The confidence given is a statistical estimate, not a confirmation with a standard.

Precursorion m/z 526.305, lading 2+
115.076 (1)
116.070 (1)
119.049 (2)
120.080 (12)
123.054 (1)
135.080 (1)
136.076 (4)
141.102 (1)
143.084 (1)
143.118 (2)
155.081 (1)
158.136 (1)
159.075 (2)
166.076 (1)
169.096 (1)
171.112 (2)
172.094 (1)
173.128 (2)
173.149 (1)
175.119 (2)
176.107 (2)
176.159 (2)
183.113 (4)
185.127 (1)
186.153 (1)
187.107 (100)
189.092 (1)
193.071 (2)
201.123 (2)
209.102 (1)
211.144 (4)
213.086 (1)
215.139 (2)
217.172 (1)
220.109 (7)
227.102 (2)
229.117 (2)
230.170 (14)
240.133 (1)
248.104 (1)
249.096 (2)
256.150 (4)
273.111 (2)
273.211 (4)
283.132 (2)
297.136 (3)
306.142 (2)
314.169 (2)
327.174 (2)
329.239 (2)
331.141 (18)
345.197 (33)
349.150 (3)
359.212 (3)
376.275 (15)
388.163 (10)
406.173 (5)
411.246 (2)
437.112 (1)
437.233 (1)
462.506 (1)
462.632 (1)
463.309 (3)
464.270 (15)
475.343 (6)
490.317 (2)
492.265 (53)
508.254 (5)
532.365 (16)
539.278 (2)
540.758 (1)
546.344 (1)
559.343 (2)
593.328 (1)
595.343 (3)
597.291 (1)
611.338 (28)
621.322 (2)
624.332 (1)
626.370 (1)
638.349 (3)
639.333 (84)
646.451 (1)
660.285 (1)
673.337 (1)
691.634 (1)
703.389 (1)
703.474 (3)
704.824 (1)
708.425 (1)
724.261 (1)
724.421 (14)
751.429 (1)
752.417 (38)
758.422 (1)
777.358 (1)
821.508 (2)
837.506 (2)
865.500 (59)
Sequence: (+229.16)-DFFLLPA (confidence 80%)
Fragment ions:
187.11,y2
345.20,b1
492.27,b2
639.33,b3
752.42,b4
865.50,b5
169.10,y2-H2O
621.32,b3-H2O
464.27,a2
611.34,a3
724.42,a4
837.51,a5
211.14,internal LP
120.08,Imm-F
230.17,cleaved tag

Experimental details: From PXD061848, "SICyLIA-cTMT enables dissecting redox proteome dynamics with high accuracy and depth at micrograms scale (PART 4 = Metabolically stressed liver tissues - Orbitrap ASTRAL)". Material from Mus musculus was analysed. The sample: material: liver; mixed tmt channels: wild type and ob/ob liver. Protein digestion was performed with trypsin. Tandem mass spectra were obtained on Orbitrap Astral. Note that fragments of known charge are reported as if singly charged.